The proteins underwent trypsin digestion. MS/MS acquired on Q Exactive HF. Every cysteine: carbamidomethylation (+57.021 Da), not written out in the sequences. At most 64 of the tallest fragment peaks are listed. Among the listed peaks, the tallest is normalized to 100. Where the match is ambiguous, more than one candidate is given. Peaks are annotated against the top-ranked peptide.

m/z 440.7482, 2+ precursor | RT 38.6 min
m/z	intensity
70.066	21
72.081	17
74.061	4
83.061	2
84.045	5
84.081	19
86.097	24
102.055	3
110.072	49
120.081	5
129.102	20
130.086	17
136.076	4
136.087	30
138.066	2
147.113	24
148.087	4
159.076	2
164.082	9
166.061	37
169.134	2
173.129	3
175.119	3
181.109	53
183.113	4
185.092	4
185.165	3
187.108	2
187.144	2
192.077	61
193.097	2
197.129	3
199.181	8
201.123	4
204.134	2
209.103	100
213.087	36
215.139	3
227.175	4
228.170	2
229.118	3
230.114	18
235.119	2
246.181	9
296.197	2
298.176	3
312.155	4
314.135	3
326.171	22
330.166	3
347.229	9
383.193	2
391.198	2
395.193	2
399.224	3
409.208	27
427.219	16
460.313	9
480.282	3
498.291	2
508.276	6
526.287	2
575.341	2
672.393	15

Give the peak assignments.
y1 +K 147.113, y2 +V 246.181, y3 +T 347.229, y4 +L 460.313, y5 +D 575.341, y6 +P 672.393, b2 +AH 209.103, y1-H2O 129.102, y1-NH3 130.086, y2-H2O 228.170, a2 181.109, internal TV-CO 173.129, internal TV-H2O 183.113, internal PD-CO 185.092, internal LT-CO 187.144, internal LT-H2O 197.129, internal TV 201.123, internal PD 213.087, internal LT 215.139, internal DL 229.118, internal HP 235.119, internal DLT-H2O 312.155, internal PDL 326.171, internal DLT 330.166, internal PDLT 427.219, internal PDLTV 526.287, immonium P 70.066, immonium V 72.081, immonium T 74.061, immonium K-NH3 84.081, immonium L/I 86.097, immonium H 110.072

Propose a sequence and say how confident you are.
AHPDLTVK - 0.99

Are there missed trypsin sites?
No missed cleavages.

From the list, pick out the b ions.
b2.

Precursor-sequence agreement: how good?
+0.5 ppm, based on a calculated m/z of 440.7480.

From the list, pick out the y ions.
y1, y2, y3, y4, y5 and y6.